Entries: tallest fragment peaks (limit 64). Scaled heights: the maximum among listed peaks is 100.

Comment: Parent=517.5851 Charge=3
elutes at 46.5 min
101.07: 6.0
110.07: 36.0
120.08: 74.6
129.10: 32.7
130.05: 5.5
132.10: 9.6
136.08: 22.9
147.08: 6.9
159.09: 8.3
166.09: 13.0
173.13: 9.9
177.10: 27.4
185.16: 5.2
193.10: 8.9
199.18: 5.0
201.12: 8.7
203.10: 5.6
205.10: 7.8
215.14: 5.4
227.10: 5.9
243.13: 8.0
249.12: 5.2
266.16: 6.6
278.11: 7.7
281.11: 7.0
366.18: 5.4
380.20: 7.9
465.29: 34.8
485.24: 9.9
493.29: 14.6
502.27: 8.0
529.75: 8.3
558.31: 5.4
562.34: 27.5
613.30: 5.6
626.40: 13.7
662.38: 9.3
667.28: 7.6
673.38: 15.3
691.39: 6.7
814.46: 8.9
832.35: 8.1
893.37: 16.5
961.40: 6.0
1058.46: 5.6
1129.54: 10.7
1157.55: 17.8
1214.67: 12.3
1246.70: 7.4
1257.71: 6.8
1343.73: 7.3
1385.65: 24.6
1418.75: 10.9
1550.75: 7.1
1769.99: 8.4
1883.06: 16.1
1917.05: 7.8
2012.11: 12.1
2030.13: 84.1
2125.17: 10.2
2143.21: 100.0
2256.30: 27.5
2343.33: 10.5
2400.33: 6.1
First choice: HKNIPEWDHLDF
Confidence: 0.99
Calculated monoisotopic mass: 1549.7314 Da | Precursor mass error: +1.3 ppm | Bond coverage: 8 of 11 | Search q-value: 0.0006 | Protein's organism: Mus musculus | Order taken from the database: H1-K2, W7-H9
Fragment ions: immonium H = 110.07, immonium F = 120.08, immonium W = 159.09, y1 = 166.09, b2 = 266.16, y2 = 281.11, int(DHL) = 366.18, b3 = 380.20, a4 = 465.29, b4 = 493.29, y6 = 832.35, y7 = 961.40, y8 = 1058.46, b9 = 1157.55, b11 = 1385.65

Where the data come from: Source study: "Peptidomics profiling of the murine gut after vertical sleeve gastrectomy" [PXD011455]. Species: Mus musculus. Sample details: extract: 80% acetonitrile supernatant, HLB solid phase extraction, reduced and alkylated peptides. Digestion protocol: none (no protease). What were the spectra measured on? Q Exactive.